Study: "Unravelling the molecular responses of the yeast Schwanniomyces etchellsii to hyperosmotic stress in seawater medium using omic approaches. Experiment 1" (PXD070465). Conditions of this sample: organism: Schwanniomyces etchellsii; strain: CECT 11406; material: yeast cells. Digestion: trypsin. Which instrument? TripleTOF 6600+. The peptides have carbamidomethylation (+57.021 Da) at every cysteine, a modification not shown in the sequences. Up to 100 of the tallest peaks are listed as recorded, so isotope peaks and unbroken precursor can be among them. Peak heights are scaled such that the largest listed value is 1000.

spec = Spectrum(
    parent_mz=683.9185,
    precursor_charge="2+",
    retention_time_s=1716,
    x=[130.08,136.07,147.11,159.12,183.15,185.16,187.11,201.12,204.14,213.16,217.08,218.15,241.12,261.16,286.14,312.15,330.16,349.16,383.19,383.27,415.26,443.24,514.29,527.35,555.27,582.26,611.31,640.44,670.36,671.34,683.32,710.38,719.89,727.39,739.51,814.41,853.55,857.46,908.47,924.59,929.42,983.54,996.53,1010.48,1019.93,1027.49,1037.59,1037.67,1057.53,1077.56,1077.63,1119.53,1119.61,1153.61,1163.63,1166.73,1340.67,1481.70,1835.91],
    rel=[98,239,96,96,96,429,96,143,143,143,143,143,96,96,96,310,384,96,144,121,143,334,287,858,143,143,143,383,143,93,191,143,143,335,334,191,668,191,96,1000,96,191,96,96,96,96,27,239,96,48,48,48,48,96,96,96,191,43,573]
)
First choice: LSEIANVIPVIAK (99%)
Modified residues: none
Elemental formula: C63H111N15O18
Monoisotopic mass: 1365.8232 Da
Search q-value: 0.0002
Annotation: 147.11 is y1+ +K | 218.15 is y2+ +A | 527.35 is y5+ +PVI | 640.44 is y6+ +I | 739.51 is y7+ +V | 853.55 is y8+ +N | 924.59 is y9+ +A | 1037.67 is y10+ +I | 1166.73 is y11+ +E | 201.12 is b2+ +LS | 330.16 is b3+ +E | 443.24 is b4+ +I | 514.29 is b5+ +A | 727.39 is b7+ +NV | 312.15 is b3-H2O+ | 611.31 is b6-NH3+ | 710.38 is b7-NH3+ | 415.26 is a4+